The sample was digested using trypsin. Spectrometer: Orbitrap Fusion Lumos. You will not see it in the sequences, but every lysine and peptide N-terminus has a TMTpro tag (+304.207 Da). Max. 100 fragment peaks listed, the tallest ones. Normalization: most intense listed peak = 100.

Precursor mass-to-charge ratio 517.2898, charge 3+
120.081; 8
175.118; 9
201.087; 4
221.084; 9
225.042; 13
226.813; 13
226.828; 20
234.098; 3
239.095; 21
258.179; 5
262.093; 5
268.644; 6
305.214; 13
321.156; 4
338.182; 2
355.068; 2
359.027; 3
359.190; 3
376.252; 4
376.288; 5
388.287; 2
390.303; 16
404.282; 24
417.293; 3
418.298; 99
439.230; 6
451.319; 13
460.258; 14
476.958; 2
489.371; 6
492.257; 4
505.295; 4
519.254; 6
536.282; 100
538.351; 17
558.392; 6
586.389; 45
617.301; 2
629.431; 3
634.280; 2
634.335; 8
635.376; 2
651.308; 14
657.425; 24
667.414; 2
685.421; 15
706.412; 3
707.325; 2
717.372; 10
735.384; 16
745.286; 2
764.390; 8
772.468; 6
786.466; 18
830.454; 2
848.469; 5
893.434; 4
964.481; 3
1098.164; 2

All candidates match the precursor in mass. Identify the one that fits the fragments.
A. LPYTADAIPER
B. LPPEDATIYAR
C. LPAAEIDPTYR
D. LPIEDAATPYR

C, LPAAEIDPTYR. b and y ions with a match: 2 for A, 2 for B, 13 for C and 5 for D.

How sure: almost certain, 99%
Peak annotations:
m/z 175.118: y1
m/z 201.087: internal AE
m/z 268.644: y4++
m/z 305.214: whole tag
m/z 321.156: y2-NH3
m/z 338.182: y2
m/z 390.303: a1
m/z 418.298: b1
m/z 439.230: y3
m/z 519.254: y4-NH3
m/z 536.282: y4
m/z 558.392: a3
m/z 586.389: b3
m/z 629.431: a4
m/z 634.280: y5-NH3
m/z 651.308: y5
m/z 657.425: b4
m/z 764.390: y6
m/z 786.466: b5
m/z 893.434: y7
m/z 964.481: y8